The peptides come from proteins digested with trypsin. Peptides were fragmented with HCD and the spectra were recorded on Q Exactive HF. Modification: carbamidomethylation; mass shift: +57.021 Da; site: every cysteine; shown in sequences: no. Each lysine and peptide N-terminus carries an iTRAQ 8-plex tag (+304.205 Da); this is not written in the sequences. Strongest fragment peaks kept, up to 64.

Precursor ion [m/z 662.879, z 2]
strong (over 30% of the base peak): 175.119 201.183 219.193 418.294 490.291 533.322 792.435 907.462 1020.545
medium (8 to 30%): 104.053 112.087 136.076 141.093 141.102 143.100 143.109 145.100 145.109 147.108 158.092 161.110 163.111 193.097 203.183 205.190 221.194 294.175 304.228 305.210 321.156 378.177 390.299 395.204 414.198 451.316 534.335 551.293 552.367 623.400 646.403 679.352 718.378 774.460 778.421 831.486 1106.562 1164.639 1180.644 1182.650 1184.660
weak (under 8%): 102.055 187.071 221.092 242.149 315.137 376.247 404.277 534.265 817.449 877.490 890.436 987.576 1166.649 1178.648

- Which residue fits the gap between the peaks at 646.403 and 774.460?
  gap=128.057; residue=glutamine (Q); residue mass=128.059

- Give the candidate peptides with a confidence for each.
  LDIQGVGYR 99%

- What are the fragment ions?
  112.087 = immonium R-NH3 | 136.076 = immonium Y | 158.092 = y_1-NH3 | 175.119 = y_1 | 193.097 = internal GY-CO | 221.092 = internal GY | 242.149 = internal IQ | 305.210 = whole tag | 321.156 = y_2-NH3 | 378.177 = y_3-NH3 | 390.299 = a_1 | 395.204 = y_3 | 414.198 = internal DIQG | 418.294 = b_1 | 533.322 = b_2 | 534.265 = y_5-NH3 | 551.293 = y_5 | 646.403 = b_3 | 679.352 = y_6 | 774.460 = b_4 | 792.435 = y_7 | 831.486 = b_5 | 890.436 = y_8-NH3 | 907.462 = y_8 | 987.576 = b_7